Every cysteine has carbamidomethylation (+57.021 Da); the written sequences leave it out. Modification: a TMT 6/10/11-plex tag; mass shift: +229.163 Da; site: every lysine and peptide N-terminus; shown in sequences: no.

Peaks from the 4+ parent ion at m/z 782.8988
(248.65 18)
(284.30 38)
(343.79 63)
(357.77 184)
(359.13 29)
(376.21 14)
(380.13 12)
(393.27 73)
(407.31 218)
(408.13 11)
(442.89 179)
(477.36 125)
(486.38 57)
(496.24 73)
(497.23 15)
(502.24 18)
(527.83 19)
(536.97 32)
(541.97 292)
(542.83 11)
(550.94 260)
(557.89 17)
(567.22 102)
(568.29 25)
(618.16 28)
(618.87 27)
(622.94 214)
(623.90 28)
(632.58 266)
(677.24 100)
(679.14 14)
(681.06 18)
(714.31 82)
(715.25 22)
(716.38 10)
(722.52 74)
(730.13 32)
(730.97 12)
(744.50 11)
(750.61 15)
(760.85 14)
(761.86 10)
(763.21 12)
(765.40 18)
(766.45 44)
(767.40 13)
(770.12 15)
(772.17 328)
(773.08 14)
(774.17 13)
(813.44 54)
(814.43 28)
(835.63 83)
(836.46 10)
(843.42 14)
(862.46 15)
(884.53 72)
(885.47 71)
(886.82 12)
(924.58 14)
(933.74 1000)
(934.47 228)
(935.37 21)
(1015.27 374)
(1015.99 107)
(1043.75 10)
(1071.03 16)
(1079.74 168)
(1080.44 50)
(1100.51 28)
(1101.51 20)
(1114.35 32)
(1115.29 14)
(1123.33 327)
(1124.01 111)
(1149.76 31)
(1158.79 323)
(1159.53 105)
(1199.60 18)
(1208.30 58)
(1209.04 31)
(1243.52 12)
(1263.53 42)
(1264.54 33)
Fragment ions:
mz,ion
722.52,y12++
835.63,y14++
933.74,y16++
622.94,y16+++
1015.27,y17++
677.24,y17+++
1079.74,y18++
1123.33,y19++
1158.79,y20++
1208.30,y21++
359.13,b1
496.24,b2
567.22,b3
284.30,b3++
714.31,b4
357.77,b4++
813.44,b5
407.31,b5++
884.53,b6
442.89,b6++
486.38,b7++
1100.51,b8
550.94,b8++
1263.53,b9
632.58,b9++
477.36,b7-H2O++
541.97,b8-H2O++
934.47,b15-H2O++
497.23,b2 M+1
568.29,b3 M+1
715.25,b4 M+1
814.43,b5 M+1
1101.51,b8 M+1
1264.54,b9 M+1
Best candidate: EHAFVASEYPVILSIEDHCSIAQQR
Estimated probability: 99%
Chemical formula: C135[13C]4H215N36[15N]O43S
Calculated monoisotopic mass: 3127.5600 Da
Error: +2.0 ppm
Backbone bonds with an ion: 11 of 24
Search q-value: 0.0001
Protein match: 1-phosphatidylinositol 4,5-bisphosphate phosphodiesterase gamma-1 (PLCG1, P19174)
Protein positions: 399-423
Organism: Homo sapiens
Order not fixed by the main ion series: P10-V11, S14-R25

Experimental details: The specimen is from Homo sapiens. Conditions of this sample: run type: fraction series; strain: Jurkat; material: cells; health: T-cell acute lymphoblastic leukemia cell line; time: 4 hours; tmt channels: vehicle (DMSO) x3, ALV1 1 µM, ALV2 1 µM; fraction: 6. Digest: trypsin. MS instrument: Orbitrap Fusion Lumos | fragmentation: CID. Fragment masses are of low resolution, good to about 0.5 m/z.